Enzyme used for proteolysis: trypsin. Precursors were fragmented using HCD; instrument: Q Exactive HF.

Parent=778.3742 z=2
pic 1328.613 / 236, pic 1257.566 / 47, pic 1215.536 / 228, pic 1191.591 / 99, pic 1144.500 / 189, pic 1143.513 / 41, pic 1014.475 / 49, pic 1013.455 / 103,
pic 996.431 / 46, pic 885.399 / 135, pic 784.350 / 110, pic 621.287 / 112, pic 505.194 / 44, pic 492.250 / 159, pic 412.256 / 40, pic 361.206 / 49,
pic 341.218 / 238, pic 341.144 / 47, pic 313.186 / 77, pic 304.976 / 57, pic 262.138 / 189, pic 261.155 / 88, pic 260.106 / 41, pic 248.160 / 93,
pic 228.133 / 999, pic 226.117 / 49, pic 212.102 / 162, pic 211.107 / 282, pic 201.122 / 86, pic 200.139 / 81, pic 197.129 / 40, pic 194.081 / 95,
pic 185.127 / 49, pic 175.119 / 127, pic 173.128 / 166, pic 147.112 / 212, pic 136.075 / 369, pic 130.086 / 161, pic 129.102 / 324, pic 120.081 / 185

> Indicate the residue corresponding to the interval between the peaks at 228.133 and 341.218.
The spacing of 113.085 matches leucine or isoleucine (L/I), whose residue mass is 113.084.

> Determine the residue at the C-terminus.
K = lysine.

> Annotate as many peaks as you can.
147.112 y1 +K | 262.138 y2 +D | 361.206 y3 +V | 492.250 y4 +M | 621.287 y5 +E | 784.350 y6 +Y | 885.399 y7 +T | 1013.455 y8 +Q | 1144.500 y9 +M | 1215.536 y10 +A | 1328.613 y11 +L | 228.133 b2 +VQ | 341.218 b3 +L | 412.256 b4 +A | 129.102 y1-H2O | 130.086 y1-NH3 | 996.431 y8-NH3 | 211.107 b2-NH3 | 200.139 a2 | 185.127 LA internal | 260.106 MQ internal | 313.186 QLA internal | 136.075 immonium Y

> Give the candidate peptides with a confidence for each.
- VQLAMQTYEMVDK (99%)

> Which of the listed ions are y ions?
y1, y2, y3, y4, y5, y6, y7, y8, y9, y10 and y11.

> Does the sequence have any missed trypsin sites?
None present.